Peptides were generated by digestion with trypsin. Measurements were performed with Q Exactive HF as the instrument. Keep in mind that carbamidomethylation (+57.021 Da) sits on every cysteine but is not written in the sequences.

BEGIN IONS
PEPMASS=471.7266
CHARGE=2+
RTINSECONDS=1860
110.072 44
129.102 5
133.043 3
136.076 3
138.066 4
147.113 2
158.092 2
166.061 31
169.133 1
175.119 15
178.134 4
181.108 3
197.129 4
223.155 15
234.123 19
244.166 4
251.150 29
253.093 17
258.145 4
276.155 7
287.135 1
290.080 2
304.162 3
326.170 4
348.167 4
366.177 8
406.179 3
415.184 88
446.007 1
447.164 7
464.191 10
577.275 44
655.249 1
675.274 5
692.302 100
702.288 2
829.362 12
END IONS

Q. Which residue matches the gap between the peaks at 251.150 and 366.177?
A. For a gap of 115.027, the match is aspartate (D), with residue mass 115.027.

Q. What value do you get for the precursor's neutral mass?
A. M = (m/z − 1.00728) × 2 = 941.439 Da.

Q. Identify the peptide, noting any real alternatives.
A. IHDLCER 99%

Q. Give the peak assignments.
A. 110.072 [immonium H] | 133.043 [immonium C(cam)] | 158.092 [y1-17] | 175.119 [y1] | 223.155 [a2] | 251.150 [b2] | 253.093 [int(HD)] | 287.135 [y2-17] | 290.080 [int(CE)] | 304.162 [y2] | 348.167 [b3-18] | 366.177 [b3] | 406.179 [y6-18(2+)] | 415.184 [y6(2+)] | 447.164 [y3-17] | 464.191 [y3] | 577.275 [y4] | 675.274 [y5-17] | 692.302 [y5] | 829.362 [y6]

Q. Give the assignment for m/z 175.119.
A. m/z 175.119 is identified as y1, representing the last residue (R), charge 1+.

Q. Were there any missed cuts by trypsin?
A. It has none.

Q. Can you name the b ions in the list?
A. b2 and b3.